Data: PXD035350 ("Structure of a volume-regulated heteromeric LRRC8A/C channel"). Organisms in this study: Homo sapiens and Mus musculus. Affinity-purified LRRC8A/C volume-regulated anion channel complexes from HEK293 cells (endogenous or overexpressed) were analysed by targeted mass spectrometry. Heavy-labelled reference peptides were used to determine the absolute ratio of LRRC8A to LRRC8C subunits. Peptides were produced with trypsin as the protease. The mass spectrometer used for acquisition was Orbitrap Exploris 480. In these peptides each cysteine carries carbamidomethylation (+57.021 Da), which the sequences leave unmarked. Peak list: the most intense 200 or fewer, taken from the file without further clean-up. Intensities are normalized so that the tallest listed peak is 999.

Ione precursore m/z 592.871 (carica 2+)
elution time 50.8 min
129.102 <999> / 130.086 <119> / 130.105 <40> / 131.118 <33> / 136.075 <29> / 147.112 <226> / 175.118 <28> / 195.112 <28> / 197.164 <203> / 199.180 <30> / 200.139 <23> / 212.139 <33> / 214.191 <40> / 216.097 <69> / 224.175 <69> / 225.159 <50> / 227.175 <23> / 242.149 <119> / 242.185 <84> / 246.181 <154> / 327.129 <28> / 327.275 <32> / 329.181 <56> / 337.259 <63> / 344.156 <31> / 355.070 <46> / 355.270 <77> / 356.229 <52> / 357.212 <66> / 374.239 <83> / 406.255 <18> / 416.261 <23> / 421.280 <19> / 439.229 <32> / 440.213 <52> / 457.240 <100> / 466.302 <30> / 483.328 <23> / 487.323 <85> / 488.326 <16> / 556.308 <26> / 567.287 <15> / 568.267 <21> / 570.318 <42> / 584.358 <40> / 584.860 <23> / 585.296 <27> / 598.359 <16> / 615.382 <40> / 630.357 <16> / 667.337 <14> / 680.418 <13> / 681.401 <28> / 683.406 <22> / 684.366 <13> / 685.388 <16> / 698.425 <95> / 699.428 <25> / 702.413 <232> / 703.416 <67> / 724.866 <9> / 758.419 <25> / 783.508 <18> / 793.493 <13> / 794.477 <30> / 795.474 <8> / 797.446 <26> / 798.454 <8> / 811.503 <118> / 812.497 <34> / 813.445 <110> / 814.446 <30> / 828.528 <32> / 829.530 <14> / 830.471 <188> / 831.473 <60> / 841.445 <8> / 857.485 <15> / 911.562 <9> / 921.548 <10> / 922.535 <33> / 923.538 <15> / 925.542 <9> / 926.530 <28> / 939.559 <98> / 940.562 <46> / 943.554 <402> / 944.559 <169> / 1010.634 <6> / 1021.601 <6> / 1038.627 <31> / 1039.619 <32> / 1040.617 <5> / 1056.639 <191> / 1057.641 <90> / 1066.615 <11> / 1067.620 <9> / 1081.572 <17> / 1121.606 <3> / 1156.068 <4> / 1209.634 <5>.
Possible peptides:
1. KLLQSQLQVK [99%]
Mods: none | Formula: C53H97N15O15 | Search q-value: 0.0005 | Observed mass: 1183.727 Da | Stretches of unproven order: none
Annotated peaks: 129.102 (y1-H2O), 943.554 (y8), 702.413 (y6), 147.112 (y1), 1056.639 (y9), 830.471 (y7), 944.559 (y8 iso1), 246.181 (y2), 130.086 (y1-NH3), 242.149 (int. LQ), 811.503 (b7), 813.445 (y7-NH3), 457.240 (int. LQSQ), 939.559 (b8), 698.425 (b6), 1057.641 (y9 iso1), 487.323 (y4), 242.185 (b2), 374.239 (y3), 355.270 (b3), 216.097 (int. QS), 224.175 (b2-H2O), 703.416 (y6 iso1), 357.212 (y3-NH3), 337.259 (b3-H2O), 831.473 (y7 iso1), 329.181 (int. LQS), 356.229 (y3-H2O), 225.159 (b2-NH3), 940.562 (b8 iso1), 584.358 (parent-NH3(2+)), 130.105 (y1-H2O iso1), 615.382 (y5), 214.191 (a2), 922.535 (b8-NH3), 1039.619 (y9-NH3), 327.275 (a3), 1038.627 (b9), 344.156 (int. QSQ), 199.180 (int. LL-CO), 814.446 (y7-NH3 iso1), 466.302 (b4-NH3), 794.477 (b7-NH3), 926.530 (y8-NH3), 699.428 (b6 iso1), 584.860 (parent-NH3(2+) iso1), 483.328 (b4), 227.175 (int. LL), 406.255 (b7(2+)), 783.508 (a7), 488.326 (y4 iso1), 685.388 (y6-NH3), 598.359 (y5-NH3), 923.538 (b8-NH3 iso1), 793.493 (b7-H2O), 921.548 (b8-H2O), 925.542 (y8-H2O), 911.562 (a8), 795.474 (b7-NH3 iso1), 1010.634 (a9), 1021.601 (b9-NH3), 1040.617 (y9-NH3 iso1)